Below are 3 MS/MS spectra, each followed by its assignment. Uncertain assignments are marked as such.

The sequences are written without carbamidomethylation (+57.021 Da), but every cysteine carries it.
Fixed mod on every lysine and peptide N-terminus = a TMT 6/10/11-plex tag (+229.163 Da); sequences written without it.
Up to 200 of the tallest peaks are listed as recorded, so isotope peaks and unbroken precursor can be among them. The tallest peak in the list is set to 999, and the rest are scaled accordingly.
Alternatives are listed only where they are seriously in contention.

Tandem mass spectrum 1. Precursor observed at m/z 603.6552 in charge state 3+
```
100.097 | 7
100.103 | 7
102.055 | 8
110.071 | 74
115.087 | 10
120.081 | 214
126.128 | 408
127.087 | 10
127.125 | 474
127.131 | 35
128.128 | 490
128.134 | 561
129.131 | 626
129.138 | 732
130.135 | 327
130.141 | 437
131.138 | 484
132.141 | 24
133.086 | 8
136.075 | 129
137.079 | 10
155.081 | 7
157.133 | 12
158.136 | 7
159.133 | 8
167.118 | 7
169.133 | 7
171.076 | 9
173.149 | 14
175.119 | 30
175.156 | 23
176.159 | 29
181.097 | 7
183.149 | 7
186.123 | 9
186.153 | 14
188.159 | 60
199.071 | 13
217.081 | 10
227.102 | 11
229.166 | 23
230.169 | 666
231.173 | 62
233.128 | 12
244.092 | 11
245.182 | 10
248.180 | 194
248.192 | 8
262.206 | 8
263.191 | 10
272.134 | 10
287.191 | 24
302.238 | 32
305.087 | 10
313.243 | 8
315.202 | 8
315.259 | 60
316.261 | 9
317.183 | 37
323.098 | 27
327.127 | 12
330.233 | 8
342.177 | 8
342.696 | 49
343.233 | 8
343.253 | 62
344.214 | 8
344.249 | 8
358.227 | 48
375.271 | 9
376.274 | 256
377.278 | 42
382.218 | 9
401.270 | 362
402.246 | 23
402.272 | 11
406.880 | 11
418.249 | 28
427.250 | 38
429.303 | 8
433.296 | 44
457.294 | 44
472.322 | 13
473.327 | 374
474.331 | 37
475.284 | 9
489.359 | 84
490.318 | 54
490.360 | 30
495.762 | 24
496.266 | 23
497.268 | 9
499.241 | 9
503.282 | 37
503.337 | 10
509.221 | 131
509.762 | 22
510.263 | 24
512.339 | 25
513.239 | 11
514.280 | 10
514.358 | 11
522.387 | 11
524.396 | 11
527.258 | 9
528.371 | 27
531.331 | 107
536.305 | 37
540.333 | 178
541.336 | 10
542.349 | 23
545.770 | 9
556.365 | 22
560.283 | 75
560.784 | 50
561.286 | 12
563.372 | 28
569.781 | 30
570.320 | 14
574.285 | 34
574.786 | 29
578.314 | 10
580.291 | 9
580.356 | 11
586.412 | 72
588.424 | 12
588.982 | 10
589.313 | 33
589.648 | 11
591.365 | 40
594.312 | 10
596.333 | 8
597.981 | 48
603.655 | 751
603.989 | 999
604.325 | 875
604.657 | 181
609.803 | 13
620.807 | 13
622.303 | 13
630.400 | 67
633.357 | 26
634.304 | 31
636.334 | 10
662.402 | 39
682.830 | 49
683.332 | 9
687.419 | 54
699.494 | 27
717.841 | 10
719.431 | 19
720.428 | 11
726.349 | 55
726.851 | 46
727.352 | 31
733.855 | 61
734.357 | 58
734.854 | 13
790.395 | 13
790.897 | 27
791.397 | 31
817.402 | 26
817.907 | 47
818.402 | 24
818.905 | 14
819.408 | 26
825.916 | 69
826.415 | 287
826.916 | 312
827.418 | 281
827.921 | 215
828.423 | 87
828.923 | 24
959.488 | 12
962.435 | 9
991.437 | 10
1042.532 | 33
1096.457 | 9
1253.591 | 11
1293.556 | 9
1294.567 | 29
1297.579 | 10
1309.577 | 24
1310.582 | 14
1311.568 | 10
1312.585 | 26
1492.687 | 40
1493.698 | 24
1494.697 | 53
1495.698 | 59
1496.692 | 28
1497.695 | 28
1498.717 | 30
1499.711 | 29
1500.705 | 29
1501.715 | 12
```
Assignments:
376.274	y1
433.296	y2
490.318	y3
591.365	y4
662.402	y5
545.770	y8^2+
1253.591	y9
733.855	y11^2+
343.253	b1
457.294	b2
556.365	b3
719.431	b4
315.259	a1
429.303	a2
528.371	a3
597.981	precursor-NH3^3+
603.655	precursor^3+
136.075	Imm-Y
230.169	whole tag
126.128	reporter ion
127.125	reporter ion
127.131	reporter ion
128.128	reporter ion
128.134	reporter ion
129.131	reporter ion
129.138	reporter ion
130.135	reporter ion
130.141	reporter ion
131.138	reporter ion
132.141	reporter ion iso1
137.079	Imm-Y iso1
231.173	whole tag iso1
316.261	a1 iso1
377.278	y1 iso1
603.989	precursor^3+ iso1
604.325	precursor^3+ iso2
604.657	precursor^3+ iso3
734.357	y11^2+ iso1
734.854	y11^2+ iso2
ID: INVYYNEATGGK, carrying a sodium ion in place of a proton (+21.982 Da) at an undetermined site, 0.75

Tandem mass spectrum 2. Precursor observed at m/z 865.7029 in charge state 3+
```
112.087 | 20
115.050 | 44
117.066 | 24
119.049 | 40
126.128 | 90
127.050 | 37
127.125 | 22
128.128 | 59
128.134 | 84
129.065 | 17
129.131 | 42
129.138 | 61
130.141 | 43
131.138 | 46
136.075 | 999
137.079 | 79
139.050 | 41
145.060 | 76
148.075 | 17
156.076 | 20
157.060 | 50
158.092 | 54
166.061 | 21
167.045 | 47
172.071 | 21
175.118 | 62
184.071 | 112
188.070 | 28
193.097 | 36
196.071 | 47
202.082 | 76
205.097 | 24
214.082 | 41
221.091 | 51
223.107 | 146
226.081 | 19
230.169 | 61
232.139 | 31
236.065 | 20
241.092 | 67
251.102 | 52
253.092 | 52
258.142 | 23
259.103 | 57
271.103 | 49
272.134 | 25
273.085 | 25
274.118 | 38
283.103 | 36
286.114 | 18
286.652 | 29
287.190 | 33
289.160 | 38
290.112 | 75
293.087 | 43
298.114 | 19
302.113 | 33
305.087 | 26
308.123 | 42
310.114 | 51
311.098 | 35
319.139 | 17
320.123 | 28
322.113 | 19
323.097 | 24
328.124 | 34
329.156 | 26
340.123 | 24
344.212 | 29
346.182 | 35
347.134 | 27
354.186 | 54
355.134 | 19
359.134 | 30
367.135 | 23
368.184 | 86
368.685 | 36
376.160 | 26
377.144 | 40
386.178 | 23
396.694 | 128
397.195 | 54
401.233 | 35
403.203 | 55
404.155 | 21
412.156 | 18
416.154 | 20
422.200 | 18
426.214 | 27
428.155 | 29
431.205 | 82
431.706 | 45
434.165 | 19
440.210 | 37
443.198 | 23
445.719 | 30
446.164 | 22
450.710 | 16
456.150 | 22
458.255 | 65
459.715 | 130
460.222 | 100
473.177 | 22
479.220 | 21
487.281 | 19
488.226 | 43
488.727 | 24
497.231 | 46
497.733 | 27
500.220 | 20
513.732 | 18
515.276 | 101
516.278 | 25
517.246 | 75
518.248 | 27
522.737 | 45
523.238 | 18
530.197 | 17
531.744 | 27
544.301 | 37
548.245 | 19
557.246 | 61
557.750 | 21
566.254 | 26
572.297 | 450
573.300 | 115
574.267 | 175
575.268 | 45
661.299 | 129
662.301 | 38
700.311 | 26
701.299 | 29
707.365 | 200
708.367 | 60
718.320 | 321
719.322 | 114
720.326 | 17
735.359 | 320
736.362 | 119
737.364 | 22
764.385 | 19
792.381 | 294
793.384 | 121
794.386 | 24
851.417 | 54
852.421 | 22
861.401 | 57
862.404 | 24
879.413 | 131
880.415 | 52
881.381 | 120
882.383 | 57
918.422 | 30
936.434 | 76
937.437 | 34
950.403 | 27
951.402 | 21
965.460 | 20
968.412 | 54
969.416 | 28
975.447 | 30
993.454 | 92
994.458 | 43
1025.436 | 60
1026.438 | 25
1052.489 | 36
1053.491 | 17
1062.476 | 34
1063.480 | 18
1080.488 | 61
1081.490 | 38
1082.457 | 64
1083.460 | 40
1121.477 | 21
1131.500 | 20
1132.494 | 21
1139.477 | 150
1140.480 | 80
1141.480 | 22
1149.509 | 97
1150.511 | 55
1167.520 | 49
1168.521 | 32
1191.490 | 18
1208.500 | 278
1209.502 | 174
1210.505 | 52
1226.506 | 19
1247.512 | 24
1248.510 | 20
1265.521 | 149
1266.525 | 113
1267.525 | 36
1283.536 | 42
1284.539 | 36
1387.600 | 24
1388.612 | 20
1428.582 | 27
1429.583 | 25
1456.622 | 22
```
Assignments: nothing assigned
ID: unknown

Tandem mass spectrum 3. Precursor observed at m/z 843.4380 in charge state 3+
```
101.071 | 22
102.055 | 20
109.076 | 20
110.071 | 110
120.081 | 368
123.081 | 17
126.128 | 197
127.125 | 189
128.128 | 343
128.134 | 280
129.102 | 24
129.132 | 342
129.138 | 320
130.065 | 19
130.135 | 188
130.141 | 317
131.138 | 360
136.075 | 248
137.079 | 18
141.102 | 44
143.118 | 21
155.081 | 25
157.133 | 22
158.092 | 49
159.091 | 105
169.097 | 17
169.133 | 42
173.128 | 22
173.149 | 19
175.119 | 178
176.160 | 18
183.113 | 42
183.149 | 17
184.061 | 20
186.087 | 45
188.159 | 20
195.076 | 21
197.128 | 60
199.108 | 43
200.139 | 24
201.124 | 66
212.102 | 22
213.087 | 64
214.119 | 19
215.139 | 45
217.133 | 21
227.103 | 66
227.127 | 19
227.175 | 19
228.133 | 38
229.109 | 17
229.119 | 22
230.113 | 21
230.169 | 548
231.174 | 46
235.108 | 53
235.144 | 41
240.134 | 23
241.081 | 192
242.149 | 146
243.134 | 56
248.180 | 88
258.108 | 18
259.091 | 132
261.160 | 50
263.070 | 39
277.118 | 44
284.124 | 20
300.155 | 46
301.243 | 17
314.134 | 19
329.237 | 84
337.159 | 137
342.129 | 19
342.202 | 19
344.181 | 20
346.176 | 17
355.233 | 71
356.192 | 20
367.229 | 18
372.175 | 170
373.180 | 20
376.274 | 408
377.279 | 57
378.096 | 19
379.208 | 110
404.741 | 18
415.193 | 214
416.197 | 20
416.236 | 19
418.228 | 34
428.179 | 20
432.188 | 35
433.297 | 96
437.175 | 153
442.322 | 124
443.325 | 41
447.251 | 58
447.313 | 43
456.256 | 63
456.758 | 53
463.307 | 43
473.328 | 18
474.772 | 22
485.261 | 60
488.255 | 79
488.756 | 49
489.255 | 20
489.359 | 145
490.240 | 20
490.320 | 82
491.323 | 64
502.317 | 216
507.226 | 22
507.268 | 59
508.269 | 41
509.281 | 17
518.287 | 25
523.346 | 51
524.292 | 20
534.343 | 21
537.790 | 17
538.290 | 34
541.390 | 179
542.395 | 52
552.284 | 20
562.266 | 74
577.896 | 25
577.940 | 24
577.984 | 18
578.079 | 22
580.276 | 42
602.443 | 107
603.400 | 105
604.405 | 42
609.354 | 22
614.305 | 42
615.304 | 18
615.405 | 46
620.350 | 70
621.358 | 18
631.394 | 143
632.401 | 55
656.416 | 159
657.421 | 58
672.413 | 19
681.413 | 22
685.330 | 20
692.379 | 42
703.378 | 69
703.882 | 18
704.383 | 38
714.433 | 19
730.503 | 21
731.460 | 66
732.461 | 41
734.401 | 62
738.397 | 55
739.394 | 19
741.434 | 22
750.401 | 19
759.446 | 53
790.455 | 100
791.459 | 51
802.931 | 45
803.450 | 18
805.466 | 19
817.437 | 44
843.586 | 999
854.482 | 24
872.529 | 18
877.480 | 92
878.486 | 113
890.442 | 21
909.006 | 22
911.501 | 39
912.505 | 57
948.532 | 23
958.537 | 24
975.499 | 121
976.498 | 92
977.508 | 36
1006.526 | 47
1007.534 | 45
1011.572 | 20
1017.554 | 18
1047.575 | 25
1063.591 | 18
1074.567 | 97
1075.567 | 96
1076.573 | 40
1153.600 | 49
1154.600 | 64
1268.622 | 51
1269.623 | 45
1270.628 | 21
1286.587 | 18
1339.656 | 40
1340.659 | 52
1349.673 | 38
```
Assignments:
175.119	y1
379.208	y3
507.268	y4
620.350	y5
790.455	y7
877.480	y8
1006.526	y9
1153.600	y10
1268.622	y11
1339.656	y12
329.237	b1
442.322	b2
541.390	b3
656.416	b4
803.450	b5
975.499	b7
1074.567	b8
158.092	y1-NH3
489.255	y4-H2O
490.240	y4-NH3
854.482	b6-CH4SO
911.501	b7-CH4SO
301.243	a1
300.155	internal LAD
355.233	internal LLQ
378.096	internal DM[+15.9949]D
101.071	Imm-Q
102.055	Imm-E
120.081	Imm-F
230.169	whole tag
126.128	reporter ion
127.125	reporter ion
128.128	reporter ion
128.134	reporter ion
129.132	reporter ion
129.138	reporter ion
130.135	reporter ion
130.141	reporter ion
131.138	reporter ion
231.174	whole tag iso1
443.325	b2 iso1
508.269	y4 iso1
542.395	b3 iso1
621.358	y5 iso1
657.421	b4 iso1
791.459	y7 iso1
878.486	y8 iso1
912.505	b7-CH4SO iso1
976.498	b7 iso1
977.508	b7 iso2
1007.534	y9 iso1
1075.567	b8 iso1
1076.573	b8 iso2
1154.600	y10 iso1
1269.623	y11 iso1
1270.628	y11 iso2
1340.659	y12 iso1
ID: VLVDM[+15.9949]DGVLADFESGLLQGFR via the M+2 peak, 0.99
PTMs: oxidation on M5
Elemental formula: C110[13C]4H181N26[15N]O35S
Explained intensity: 44%
Species: Mus musculus

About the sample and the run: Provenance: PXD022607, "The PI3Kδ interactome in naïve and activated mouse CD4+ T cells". The material is from Mus musculus. The sample: material: CD4+ T cell blasts; extract: streptavidin affinity purification; mixed: p110δ-AviTag vs control pull-down, unstimulated vs TCR-stimulated. The sample was digested using trypsin. How were the spectra acquired? On Q Exactive Plus, using HCD.